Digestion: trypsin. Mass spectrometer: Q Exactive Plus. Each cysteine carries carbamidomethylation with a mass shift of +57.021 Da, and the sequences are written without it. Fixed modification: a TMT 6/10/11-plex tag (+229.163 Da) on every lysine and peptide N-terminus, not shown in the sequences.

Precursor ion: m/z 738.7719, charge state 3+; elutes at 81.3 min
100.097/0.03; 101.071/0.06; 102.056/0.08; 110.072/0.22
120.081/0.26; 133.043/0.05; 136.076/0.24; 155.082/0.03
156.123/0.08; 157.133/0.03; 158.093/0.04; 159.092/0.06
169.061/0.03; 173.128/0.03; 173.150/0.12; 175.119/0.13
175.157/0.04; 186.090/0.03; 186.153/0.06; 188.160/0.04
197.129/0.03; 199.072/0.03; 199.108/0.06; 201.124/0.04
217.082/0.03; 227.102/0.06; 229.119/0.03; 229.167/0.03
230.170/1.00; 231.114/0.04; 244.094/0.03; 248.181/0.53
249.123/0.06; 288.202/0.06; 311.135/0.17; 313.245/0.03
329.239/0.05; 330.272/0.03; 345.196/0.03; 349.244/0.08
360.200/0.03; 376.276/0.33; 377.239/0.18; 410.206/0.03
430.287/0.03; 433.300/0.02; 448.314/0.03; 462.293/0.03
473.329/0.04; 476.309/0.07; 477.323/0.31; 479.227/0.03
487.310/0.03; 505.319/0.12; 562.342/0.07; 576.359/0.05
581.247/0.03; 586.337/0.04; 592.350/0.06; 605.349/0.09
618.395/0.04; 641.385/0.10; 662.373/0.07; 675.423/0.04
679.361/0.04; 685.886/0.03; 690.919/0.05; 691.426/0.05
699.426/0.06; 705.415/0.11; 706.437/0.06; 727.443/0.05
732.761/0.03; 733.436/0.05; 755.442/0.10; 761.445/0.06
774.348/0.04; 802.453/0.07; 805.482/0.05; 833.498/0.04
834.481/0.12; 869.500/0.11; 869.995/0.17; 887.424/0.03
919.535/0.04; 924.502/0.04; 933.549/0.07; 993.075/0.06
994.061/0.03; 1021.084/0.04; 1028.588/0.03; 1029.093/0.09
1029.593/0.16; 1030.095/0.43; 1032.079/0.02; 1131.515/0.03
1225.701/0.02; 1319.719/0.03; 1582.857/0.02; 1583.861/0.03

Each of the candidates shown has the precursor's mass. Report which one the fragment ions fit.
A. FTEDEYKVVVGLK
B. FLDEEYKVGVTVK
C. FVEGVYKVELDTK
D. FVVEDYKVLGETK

C fits best. b and y ion matches: 3 for A, 5 for B, 19 for C and 7 for D.

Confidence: near certain
Fragment assignments:
376.28	y1 +K
477.32	y2 +T
592.35	y3 +D
834.48	y5 +EL
933.55	y6 +V
727.44	y8²⁺ +YK
805.48	y10²⁺ +GV
870.00	y11²⁺ +E
919.54	y12²⁺ +V
377.24	b1 +F
476.31	b2 +V
605.35	b3 +E
662.37	b4 +G
761.45	b5 +V
924.50	b6 +Y
641.39	b7²⁺ +K
690.92	b8²⁺ +V
755.44	b9²⁺ +E
869.50	b11²⁺ +LD
349.24	a1
448.31	a2
732.76	parent-H2O³⁺
102.06	immonium E
120.08	immonium F
136.08	immonium Y
230.17	cleaved tag
691.43	b8²⁺ 13C